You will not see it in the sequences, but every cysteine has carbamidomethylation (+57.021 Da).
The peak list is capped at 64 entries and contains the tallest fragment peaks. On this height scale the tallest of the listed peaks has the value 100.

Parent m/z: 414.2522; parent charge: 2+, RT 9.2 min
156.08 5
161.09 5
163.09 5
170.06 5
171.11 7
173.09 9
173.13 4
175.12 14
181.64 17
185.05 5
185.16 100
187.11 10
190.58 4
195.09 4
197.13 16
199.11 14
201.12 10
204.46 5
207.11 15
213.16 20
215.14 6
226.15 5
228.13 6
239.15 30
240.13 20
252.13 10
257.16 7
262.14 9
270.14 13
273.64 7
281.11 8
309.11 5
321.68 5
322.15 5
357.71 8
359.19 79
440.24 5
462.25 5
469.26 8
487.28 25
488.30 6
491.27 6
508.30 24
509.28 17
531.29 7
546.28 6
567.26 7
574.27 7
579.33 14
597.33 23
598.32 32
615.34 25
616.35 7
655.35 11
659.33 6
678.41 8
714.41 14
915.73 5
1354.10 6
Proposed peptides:
#1 LVQKPTAA (confidence 0.99)
Modifications: none; Chemical formula: C37H66N10O11; Calculated monoisotopic mass: 826.4913 Da; Share of listed intensity explained: 53%; Backbone bonds with an ion: 6 of 7; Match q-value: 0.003; Taxon: Saccharomyces cerevisiae; Observed mass: 826.490 Da; Cleavage: one end was not made by the enzyme; Order not shown by the fragments: none
Matched peaks: 161.09 y2; 171.11 int(PT-28); 173.09 int(TA); 185.16 a2; 199.11 int(PT); 213.16 b2; 226.15 b4-18^2; 228.13 int(VQ); 252.13 int(PTA-18); 257.16 int(QK); 262.14 y3; 270.14 int(PTA); 357.71 y7^2; 359.19 y4; 487.28 y5; 597.33 y6-18; 598.32 y6-17; 615.34 y6; 714.41 y7

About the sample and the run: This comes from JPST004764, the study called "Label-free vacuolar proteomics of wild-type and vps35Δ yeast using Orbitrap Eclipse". The sample is from Saccharomyces cerevisiae. Sample conditions: strain: BY4741; material: isolated vacuoles; genotype: vps35 deletion; time: stationary phase. The proteins had been digested by trypsin. Spectra were recorded on Orbitrap Eclipse using HCD fragmentation.